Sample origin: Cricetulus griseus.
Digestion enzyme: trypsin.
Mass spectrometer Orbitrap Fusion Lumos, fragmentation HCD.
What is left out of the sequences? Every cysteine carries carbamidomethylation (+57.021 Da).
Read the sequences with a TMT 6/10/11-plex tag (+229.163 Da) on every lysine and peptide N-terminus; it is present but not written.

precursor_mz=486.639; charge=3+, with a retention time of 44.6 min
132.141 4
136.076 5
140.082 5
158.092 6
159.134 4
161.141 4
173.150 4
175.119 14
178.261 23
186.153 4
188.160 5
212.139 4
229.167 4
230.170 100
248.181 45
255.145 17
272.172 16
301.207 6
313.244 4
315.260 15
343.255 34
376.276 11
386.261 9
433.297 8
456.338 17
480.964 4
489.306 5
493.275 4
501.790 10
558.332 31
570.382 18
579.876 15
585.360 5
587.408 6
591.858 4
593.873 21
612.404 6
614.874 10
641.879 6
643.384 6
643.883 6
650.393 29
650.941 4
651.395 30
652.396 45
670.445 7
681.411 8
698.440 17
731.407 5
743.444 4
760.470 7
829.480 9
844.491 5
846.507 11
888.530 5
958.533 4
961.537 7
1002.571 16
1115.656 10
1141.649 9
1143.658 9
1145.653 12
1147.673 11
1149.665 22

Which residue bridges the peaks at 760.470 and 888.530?
A residue mass of 128.059, that of glutamine (Q), matches the observed gap of 128.060.

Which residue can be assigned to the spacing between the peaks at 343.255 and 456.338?
The gap comes to 113.083. The residue that fits is leucine or isoleucine (L/I), residue mass 113.084.

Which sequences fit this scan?
#1 IINQMKPR, probability 0.99

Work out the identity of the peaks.
230.170 = whole tag | 343.255 = b1 | 558.332 = y7^2 | 593.873 = b6^2 | 570.382 = b3 | 456.338 = b2 | 698.440 = b4 | 255.145 = y2-NH3 | 272.172 = y2 | 1002.571 = y6 | 315.260 = a1 | 175.119 = y1 | 1115.656 = y7 | 501.790 = y6^2 | 829.480 = b5 | 681.411 = b4-NH3 | 670.445 = a4 | 760.470 = y4 | 612.404 = y3-NH3 | 158.092 = y1-NH3 | 888.530 = y5 | 731.407 = internal NQMK | 585.360 = b6-NH3^2 | 480.964 = precursor-NH3^3 | 493.275 = y6-NH3^2 | 743.444 = y4-NH3

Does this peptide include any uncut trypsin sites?
The peptide contains none.

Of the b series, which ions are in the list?
b1, b2, b3, b4, b5 and b6.